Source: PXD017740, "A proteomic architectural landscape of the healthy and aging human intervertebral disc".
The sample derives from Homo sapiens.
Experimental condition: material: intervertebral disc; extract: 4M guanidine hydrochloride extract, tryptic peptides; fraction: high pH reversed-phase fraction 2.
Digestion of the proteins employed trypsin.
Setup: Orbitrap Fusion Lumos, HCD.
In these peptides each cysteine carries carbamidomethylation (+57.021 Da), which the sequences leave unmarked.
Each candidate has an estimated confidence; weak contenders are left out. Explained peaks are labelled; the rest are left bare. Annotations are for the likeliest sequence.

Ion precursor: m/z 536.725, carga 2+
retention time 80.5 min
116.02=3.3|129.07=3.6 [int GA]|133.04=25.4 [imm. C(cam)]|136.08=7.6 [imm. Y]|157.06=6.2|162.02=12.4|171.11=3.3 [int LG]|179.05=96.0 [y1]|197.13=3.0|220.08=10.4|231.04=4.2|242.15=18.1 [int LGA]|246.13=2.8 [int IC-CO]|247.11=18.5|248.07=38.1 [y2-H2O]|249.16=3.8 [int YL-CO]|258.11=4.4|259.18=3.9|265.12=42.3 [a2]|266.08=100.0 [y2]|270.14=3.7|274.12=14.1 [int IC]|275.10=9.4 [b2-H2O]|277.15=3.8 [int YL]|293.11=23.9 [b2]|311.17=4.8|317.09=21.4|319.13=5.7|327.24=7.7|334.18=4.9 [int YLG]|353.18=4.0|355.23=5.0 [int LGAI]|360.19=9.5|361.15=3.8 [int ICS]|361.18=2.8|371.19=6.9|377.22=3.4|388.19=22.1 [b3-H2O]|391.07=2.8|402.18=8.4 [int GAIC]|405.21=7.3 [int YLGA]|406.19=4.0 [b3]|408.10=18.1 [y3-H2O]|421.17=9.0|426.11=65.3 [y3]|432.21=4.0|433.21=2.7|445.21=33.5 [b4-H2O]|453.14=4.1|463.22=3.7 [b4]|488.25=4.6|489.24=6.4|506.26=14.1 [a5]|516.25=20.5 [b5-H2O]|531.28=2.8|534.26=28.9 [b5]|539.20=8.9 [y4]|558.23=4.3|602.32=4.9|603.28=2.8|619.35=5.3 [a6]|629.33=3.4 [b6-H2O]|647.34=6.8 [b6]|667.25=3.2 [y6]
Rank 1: EYLGAICSC, 0.99
Share of listed intensity explained: 78%; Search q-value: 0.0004; Protein: Fibronectin (FN1, P02751); Cleavage: one end was not made by the enzyme